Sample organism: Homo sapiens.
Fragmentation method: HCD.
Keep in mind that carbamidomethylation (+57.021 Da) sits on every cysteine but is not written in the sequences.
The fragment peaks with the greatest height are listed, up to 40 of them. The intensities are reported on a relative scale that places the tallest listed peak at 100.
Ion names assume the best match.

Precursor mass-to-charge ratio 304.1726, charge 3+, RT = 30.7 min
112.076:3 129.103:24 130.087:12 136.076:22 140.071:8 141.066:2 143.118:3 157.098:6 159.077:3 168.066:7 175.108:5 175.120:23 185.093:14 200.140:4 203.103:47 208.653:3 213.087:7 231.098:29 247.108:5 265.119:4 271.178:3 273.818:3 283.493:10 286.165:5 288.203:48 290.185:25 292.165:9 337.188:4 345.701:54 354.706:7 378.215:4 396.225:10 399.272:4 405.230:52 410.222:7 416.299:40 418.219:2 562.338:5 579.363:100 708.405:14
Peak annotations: 136.076 imm(Y), 175.108 a2, 175.120 y1, 185.093 b2-18, 200.140 y3-17^2+, 203.103 b2, 208.653 y3^2+, 213.087 internal TE-18, 231.098 internal TE, 271.178 y2-17, 288.203 y2, 290.185 y4^2+, 292.165 internal YK, 345.701 y5-18^2+, 354.706 y5^2+, 396.225 y6-18^2+, 399.272 y3-17, 405.230 y6^2+, 416.299 y3, 562.338 y4-17, 579.363 y4, 708.405 y5
Ranked matches:
  TTEYKLR (prob. 99%)
Mods: none; Formula: C40H67N11O13; Calculated monoisotopic mass: 909.4920 Da; Precursor error: +4.4 ppm; Matched intensity: 82%; Bond coverage: 6 of 6; Protein match: Tyrosine-protein phosphatase non-receptor type 6 (PTPN6, P29350); Organism: Homo sapiens; Neutral mass: 909.496 Da; Residues whose order the peaks leave open: none